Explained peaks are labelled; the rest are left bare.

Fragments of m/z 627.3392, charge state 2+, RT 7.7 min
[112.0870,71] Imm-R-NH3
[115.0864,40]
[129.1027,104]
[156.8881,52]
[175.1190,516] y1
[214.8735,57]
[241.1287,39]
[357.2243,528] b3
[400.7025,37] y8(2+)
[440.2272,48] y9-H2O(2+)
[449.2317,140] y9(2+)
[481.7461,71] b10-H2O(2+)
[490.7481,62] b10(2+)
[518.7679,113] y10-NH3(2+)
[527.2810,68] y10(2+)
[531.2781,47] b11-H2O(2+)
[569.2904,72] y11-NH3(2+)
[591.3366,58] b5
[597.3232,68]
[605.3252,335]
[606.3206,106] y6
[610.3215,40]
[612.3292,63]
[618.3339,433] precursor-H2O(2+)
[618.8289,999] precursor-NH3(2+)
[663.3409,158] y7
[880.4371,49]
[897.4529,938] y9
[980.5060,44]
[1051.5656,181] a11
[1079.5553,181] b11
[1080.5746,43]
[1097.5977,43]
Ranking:
* VTRPHGTSGSVR - 99%
Molecular formula: C51H88N20O17
Monoisotopic mass: 1252.6636 Da
Error: +0.2 ppm
Explained intensity: 83%
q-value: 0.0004
Source protein: Large ribosomal subunit protein eL33 (A0A7M7QF19)
Species: Nasonia vitripennis
Precursor neutral mass: 1252.664 Da

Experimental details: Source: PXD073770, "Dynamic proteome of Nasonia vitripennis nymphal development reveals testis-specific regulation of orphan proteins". Sample from Nasonia vitripennis. Enzyme: trypsin. Spectrometer: Q Exactive HF.